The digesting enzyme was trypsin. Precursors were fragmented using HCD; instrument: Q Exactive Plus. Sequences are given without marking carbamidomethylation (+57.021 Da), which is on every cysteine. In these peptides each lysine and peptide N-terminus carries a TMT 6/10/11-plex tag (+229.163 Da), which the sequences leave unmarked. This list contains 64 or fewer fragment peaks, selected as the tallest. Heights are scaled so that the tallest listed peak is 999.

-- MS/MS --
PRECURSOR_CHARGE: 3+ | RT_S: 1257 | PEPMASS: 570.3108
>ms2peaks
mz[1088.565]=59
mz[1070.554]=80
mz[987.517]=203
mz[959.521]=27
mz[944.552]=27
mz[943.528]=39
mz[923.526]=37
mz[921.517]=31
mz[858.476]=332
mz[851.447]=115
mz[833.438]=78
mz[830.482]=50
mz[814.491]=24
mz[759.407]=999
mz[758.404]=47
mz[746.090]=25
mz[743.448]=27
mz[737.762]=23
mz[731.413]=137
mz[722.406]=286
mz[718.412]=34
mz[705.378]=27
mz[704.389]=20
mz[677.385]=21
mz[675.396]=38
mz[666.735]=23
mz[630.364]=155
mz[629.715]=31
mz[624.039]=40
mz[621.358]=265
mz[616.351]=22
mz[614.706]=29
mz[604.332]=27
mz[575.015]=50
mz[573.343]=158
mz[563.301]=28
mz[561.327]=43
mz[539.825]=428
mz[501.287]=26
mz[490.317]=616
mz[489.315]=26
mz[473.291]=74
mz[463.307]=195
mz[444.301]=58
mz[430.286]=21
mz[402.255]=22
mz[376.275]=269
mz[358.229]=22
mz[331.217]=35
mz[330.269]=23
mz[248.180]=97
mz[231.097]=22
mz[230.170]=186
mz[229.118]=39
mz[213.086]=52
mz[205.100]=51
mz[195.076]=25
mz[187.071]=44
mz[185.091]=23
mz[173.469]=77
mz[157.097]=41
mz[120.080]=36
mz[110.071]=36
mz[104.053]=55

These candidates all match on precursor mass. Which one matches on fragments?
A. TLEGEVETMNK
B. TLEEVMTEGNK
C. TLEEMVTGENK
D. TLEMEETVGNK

A, TLEGEVETMNK.

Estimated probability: 99%
Annotation: 759.407 [b5], 490.317 [y2], 858.476 [b6], 722.406 [y4], 376.275 [y1], 621.358 [y3], 987.517 [b7], 230.170 [tag ion], 573.343 [b3], 630.364 [b4], 731.413 [a5], 851.447 [y5], 1070.554 [b8-H2O], 833.438 [y5-H2O], 473.291 [y2-NH3], 1088.565 [b8], 444.301 [b2], 104.053 [immonium M], 213.086 [int(ET-H2O)], 830.482 [a6], 187.071 [int(EG)], 229.118 [int(EV)], 331.217 [b1], 705.378 [y4-NH3], 959.521 [a7], 604.332 [y3-NH3], 231.097 [int(ET)], 704.389 [y4-H2O]